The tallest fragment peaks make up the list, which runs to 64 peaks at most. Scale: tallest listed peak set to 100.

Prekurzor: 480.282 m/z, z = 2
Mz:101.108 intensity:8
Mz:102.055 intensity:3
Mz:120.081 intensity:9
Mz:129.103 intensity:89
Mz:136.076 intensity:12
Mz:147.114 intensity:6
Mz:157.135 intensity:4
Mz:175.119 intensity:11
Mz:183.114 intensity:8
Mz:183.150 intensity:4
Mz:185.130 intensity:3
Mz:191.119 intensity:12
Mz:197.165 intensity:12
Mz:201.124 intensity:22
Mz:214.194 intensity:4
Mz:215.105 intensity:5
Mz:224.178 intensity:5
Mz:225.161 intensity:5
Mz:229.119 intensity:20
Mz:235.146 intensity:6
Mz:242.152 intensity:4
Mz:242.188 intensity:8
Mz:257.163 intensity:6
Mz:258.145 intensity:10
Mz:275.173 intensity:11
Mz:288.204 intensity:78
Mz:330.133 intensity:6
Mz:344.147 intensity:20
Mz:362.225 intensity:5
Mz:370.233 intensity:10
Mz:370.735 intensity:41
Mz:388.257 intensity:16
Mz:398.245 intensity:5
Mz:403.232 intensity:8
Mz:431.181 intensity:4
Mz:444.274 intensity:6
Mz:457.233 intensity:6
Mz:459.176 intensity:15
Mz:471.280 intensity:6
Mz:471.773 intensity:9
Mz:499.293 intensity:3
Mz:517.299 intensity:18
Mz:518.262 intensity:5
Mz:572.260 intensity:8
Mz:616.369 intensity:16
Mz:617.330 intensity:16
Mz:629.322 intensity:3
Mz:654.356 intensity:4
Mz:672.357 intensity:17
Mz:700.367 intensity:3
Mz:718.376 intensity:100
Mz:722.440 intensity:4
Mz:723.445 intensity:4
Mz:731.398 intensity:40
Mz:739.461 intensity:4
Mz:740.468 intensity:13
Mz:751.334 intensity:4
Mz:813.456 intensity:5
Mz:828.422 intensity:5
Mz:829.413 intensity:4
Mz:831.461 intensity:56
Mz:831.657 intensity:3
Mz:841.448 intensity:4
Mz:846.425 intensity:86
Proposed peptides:
* KLTVDDIR (confident, 99%)
Modified residues: none
Matched intensity: 38%
Cleavages seen: 7 of 7
Measured neutral mass: 958.549 Da
Fragment ions: {"175.119": "y1+", "288.204": "y2+", "403.232": "y3+", "518.262": "y4+", "617.330": "y5+", "718.376": "y6+", "831.461": "y7+", "242.188": "b2+", "672.357": "b6+", "700.367": "y6-H2O+", "813.456": "y7-H2O+", "224.178": "b2-H2O+", "225.161": "b2-NH3+", "654.356": "b6-H2O+", "101.108": "a1+", "214.194": "a2+", "471.280": "precursor-H2O++", "471.773": "precursor-NH3++", "330.133": "internal VDD", "431.181": "internal TVDD"}
Probable second peptide in the scan: IDDVELQK (2+), giving y1+ 147.114, b2+ 229.119, y2+ 275.173, b3+ 344.147, y3+ 388.257, y4+ 517.299, b5+ 572.260, y5+ 616.369, y6+ 731.398, y7+ 846.425

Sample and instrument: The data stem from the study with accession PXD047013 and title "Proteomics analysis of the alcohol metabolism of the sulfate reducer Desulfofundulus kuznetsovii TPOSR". Species sampled: Desulfofundulus sp. TPOSR. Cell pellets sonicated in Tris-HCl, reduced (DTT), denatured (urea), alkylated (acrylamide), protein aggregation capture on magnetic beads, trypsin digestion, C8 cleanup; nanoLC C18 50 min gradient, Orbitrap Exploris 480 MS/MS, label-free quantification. Sample conditions: strain: TPOSR (DSM 110707); genome: GCF_011393055.1; material: cells; treatment: lactate (20 mM) as electron donor; time: mid-exponential phase. The protein sample was treated with trypsin for digestion. Recorded with HCD fragmentation (instrument: Orbitrap Exploris 480).